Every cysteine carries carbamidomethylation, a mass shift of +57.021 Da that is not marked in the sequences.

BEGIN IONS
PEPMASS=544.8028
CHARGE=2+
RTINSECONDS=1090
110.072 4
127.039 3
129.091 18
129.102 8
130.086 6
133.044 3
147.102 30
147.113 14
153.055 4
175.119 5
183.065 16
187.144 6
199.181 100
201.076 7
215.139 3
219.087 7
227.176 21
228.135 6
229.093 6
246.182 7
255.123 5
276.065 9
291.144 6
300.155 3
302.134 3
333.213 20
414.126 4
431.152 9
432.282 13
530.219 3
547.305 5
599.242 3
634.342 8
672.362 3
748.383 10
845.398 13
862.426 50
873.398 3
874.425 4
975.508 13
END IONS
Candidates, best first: {"IINNSDVSVK": 0.99}
Chemical formula: C46H81N13O17
Calculated monoisotopic mass: 1087.5873 Da
Bond coverage: 9 of 9
Marked peaks:
129.10,y1-H2O
130.09,y1-NH3
147.11,y1
199.18,a2
227.18,b2
228.14,int IN
229.09,int NN
246.18,y2
302.13,int SDV
333.21,y3
431.15,int NNSD
432.28,y4
547.31,y5
634.34,y6
748.38,y7
845.40,y8-NH3
862.43,y8
975.51,y9

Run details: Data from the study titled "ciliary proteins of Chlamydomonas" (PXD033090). Sampled organism(s): Chlamydomonas reinhardtii. Sample conditions: strain: 21gr (CC-1690, mt+); genotype: wild type; material: cilia. Peptides were produced with trypsin as the protease. The instrument was Q Exactive HF, and the fragmentation method was HCD.